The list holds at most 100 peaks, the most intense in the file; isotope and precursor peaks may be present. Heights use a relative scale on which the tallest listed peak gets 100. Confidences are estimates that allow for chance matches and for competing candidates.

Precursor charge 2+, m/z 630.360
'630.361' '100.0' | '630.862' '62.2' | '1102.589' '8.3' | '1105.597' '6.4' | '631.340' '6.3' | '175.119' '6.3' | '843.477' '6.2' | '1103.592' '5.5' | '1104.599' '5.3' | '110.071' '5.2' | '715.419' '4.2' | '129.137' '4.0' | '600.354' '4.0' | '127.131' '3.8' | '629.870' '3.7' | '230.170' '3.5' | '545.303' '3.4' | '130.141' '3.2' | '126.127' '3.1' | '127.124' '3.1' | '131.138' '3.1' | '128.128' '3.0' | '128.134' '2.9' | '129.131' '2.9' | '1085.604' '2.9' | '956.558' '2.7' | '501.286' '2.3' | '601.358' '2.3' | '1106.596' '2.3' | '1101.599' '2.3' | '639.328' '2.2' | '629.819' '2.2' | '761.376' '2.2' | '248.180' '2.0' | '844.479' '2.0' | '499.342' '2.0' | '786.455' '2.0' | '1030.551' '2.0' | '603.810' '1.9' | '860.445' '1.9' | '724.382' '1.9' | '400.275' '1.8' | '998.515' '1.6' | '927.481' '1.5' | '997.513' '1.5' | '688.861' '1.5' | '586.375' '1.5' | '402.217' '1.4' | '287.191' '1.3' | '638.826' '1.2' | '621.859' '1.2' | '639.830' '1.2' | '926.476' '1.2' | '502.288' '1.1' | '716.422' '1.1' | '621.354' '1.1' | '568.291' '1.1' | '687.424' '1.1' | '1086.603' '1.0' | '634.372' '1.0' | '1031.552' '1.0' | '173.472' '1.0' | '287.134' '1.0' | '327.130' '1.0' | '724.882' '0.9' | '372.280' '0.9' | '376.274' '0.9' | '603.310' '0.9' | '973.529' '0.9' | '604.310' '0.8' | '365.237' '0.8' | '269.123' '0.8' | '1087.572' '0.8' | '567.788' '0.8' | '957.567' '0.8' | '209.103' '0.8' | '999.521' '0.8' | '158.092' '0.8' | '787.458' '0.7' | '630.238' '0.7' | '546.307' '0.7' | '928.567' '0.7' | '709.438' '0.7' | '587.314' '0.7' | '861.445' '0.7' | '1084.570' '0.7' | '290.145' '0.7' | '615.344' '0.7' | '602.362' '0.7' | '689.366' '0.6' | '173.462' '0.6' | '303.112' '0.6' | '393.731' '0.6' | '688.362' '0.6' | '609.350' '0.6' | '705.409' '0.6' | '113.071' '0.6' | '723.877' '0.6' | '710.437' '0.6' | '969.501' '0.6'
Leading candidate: (+229.16)-GLVSEAGLER
Confidence: 99%
Modified residues: a TMT 6/10/11-plex tag on the N-terminus; Formula: C51[13C]4H95N14[15N]O18; Intensity explained: 71%; Cleavages seen: 9 of 9; Taxon: Chaetomium thermophilum; Neutral mass: 1258.705 Da
Interpreted peaks: y1 175.12; y5 545.30; y7 761.38; y8 860.45; y9 973.53; b1 287.19; b2 400.28; b3 499.34; b4 586.38; b5 715.42; b6 786.46; b7 843.48; b8 956.56; b9 1085.60; y1-NH3 158.09; y2-NH3 287.13; a2 372.28; a5 687.42; a8 928.57; precursor-H2O(2+) 621.35; precursor(2+) 630.36; tag ion 230.17; reporter ion 126.13; reporter ion 127.12; reporter ion 127.13; reporter ion 128.13; reporter ion 128.13; reporter ion 129.13; reporter ion 129.14; reporter ion 130.14; reporter ion 131.14; y5 iso1 546.31; precursor-H2O(2+) iso1 621.86; precursor(2+) iso1 630.86; b5 iso1 716.42; b6 iso1 787.46; b7 iso1 844.48; y8 iso1 861.45; b8 iso1 957.57; b9 iso1 1086.60

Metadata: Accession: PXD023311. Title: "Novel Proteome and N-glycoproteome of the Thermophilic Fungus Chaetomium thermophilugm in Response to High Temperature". The analysed material came from Thermochaetoides thermophila. Sample details: strain: CGMCC 3.17990; material: mycelium; medium: CCM medium; time: 3 days growth; temperature: 30, 50 and 55 °C mixed in one TMT set; fraction: 11. The protease here was trypsin. Which instrument and fragmentation? Q Exactive Plus and HCD.